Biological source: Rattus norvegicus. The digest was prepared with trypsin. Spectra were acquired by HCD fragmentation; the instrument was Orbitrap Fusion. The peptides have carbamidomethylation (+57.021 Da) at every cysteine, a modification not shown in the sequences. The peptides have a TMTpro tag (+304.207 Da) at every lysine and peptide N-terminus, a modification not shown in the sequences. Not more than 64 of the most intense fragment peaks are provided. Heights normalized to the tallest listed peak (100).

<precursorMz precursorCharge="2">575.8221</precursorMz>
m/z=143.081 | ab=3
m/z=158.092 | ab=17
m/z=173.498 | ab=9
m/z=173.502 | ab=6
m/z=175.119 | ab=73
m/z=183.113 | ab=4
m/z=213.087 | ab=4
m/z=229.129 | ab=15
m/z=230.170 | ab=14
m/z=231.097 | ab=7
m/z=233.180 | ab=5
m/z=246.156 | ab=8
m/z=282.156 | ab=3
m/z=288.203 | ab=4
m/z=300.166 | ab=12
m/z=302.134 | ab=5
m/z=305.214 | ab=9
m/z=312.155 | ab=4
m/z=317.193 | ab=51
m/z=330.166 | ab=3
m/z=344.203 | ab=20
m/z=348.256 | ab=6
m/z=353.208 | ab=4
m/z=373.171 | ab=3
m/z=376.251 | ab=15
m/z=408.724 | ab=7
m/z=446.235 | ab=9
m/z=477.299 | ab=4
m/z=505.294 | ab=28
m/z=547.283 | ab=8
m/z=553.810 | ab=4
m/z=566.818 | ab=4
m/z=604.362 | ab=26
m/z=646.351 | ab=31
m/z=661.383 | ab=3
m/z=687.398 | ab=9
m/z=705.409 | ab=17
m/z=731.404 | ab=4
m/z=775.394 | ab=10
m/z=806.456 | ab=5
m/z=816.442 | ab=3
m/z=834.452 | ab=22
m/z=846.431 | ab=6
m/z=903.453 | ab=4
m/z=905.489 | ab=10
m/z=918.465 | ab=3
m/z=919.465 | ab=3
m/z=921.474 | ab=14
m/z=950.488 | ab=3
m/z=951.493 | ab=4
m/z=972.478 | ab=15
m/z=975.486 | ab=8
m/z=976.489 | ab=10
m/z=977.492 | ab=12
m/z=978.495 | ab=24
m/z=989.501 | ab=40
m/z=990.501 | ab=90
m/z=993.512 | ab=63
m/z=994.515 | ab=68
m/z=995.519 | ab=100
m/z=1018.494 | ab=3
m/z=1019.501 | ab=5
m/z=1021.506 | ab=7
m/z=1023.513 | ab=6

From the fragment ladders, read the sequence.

A precursor at m/z 575.8221 with charge 2+ means a neutral mass of 1149.630 Da.

Take water plus a proton (19.018) as the start and read the y series from the C-terminus:
y1 175.119: +156.101 = R
y2 246.156: +71.037 = A
y3 317.193: +71.037 = A
y4 446.235: +129.042 = E
y5 547.283: +101.048 = T
y6 646.351: +99.068 = V
y7 775.394: +129.043 = E
End of the y ladder to MH+: 375.24 = A with the terminal +304.21

b-ion series, N-terminus onward, starting at 1.007 (a proton):
b1 376.251: +375.244 = A with the terminal +304.21
b2 505.294: +129.043 = E
b3 604.362: +99.068 = V
b4 705.409: +101.047 = T
b5 834.452: +129.043 = E
b6 905.489: +71.037 = A
From: last b ion; to: whole peptide (MH+ - H2O); difference: 227.14 = a gap consistent with A + R, or L/I + N, or Q + V

The spectrum matches AEVTEAAR, whose calculated mass is 1149.631 Da.

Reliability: very strong, 99%
Peak identities: {"175.119": "y1", "246.156": "y2", "317.193": "y3", "446.235": "y4", "547.283": "y5", "646.351": "y6", "775.394": "y7", "376.251": "b1", "505.294": "b2", "604.362": "b3", "705.409": "b4", "834.452": "b5", "905.489": "b6", "158.092": "y1-NH3", "229.129": "y2-NH3", "300.166": "y3-NH3", "687.398": "b4-H2O", "816.442": "b5-H2O", "348.256": "a1", "477.299": "a2", "806.456": "a5", "566.818": "prec-H2O++", "302.134": "int(TEA)", "312.155": "int(EVT-H2O)", "330.166": "int(EVT)", "373.171": "int(TEAA)", "305.214": "tag ion"}